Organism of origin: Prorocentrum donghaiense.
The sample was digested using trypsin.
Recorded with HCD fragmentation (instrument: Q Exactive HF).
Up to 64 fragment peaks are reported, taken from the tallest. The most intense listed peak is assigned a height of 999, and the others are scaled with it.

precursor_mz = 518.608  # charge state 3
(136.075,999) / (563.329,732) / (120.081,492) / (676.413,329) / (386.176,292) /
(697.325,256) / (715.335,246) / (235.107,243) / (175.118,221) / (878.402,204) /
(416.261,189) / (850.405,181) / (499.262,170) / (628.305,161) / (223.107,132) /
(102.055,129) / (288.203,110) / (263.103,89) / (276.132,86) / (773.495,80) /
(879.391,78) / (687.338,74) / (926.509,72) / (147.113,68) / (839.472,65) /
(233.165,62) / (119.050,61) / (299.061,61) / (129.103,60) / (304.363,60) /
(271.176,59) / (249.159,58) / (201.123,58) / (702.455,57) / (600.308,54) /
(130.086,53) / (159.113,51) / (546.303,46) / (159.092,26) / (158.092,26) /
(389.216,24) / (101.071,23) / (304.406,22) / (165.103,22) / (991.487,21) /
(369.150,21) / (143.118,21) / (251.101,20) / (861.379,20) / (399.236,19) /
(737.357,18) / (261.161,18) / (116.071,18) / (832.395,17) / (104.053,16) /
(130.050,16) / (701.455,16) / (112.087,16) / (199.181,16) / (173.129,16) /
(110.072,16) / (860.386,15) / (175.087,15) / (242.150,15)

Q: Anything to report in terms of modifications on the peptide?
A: Modifications to report: none.

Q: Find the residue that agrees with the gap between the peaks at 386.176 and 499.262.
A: The observed gap, 113.086, agrees with the residue mass of leucine or isoleucine (L/I), 113.084.

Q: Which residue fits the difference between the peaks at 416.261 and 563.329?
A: The gap comes to 147.068. The residue that fits is phenylalanine (F), residue mass 147.068.

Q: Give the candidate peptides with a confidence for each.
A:
1) RNDLESYIFQIR, 99%

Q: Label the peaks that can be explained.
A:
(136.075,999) Y immonium / (563.329,732) y4 / (120.081,492) F immonium / (676.413,329) y5 / (386.176,292) b3 /
(697.325,256) b6-H2O / (715.335,246) b6 / (235.107,243) none / (175.118,221) y1 / (878.402,204) b7 /
(416.261,189) y3 / (850.405,181) a7 / (499.262,170) b4 / (628.305,161) b5 / (223.107,132) int SY-CO /
(102.055,129) E immonium / (288.203,110) y2 / (263.103,89) none / (276.132,86) int FQ / (773.495,80) none /
(879.391,78) none / (687.338,74) a6 / (926.509,72) y7 / (147.113,68) none / (839.472,65) y6 /
(233.165,62) int IF-CO / (119.050,61) none / (299.061,61) none / (129.103,60) none / (304.363,60) none /
(271.176,59) y2-NH3 / (249.159,58) none / (201.123,58) none / (702.455,57) none / (600.308,54) a5 /
(130.086,53) none / (159.113,51) none / (546.303,46) y4-NH3 / (159.092,26) none / (158.092,26) y1-NH3 /
(389.216,24) int IFQ / (101.071,23) Q immonium / (304.406,22) none / (165.103,22) none / (991.487,21) b8 /
(369.150,21) b3-NH3 / (143.118,21) none / (251.101,20) int SY / (861.379,20) b7-NH3 / (399.236,19) y3-NH3 /
(737.357,18) none / (261.161,18) int IF / (116.071,18) none / (832.395,17) none / (104.053,16) none /
(130.050,16) none / (701.455,16) none / (112.087,16) R-NH3 immonium / (199.181,16) none / (173.129,16) none /
(110.072,16) none / (860.386,15) b7-H2O / (175.087,15) none / (242.150,15) int QI

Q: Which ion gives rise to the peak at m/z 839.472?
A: The m/z 839.472 peak is y6, meaning the last 6 residues (YIFQIR), charge 1+.

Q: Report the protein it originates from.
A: Heat shock protein 70 (PCOR1329_LOCUS77662, A0ABN9XKM0, Prorocentrum cordatum), residues 729 to 740.

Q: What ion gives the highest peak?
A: m/z 136.075 is assigned as Y immonium, that is, the immonium ion of tyrosine.